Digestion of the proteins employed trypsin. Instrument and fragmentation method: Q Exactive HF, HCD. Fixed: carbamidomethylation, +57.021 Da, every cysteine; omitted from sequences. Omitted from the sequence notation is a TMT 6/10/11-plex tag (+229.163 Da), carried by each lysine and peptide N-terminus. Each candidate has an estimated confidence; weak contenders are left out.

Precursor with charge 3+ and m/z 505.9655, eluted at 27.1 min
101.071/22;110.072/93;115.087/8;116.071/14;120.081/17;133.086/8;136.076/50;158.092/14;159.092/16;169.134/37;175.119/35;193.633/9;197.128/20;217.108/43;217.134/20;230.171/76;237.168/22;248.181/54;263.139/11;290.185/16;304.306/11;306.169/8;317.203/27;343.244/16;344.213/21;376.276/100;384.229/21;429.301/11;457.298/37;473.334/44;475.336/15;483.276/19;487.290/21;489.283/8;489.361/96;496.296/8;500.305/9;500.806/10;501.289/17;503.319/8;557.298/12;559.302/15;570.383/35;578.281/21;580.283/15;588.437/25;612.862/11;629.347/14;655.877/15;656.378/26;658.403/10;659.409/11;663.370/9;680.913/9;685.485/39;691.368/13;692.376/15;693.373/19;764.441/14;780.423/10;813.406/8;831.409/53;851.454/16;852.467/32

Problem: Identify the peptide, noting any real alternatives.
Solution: SPSQSDPVLK [99%]

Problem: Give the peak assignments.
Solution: y1+ 376.276, y2+ 489.361, y3+ 588.437, y4+ 685.485, y4++ 343.244, b1+ 317.203, b3+ 501.289, b4+ 629.347, b6+ 831.409, b3-H2O+ 483.276, b6-H2O+ 813.406, imm(Q) 101.071, tag ion 230.171

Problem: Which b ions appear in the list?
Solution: b1, b3, b4 and b6.

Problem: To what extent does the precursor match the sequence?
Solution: The mass error is +2.4 ppm, as the calculated m/z is 505.9643.

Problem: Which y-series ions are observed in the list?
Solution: y1, y2, y3 and y4.

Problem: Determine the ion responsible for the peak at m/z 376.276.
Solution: The m/z 376.276 peak is y1+, meaning the last residue (K), charge 1+.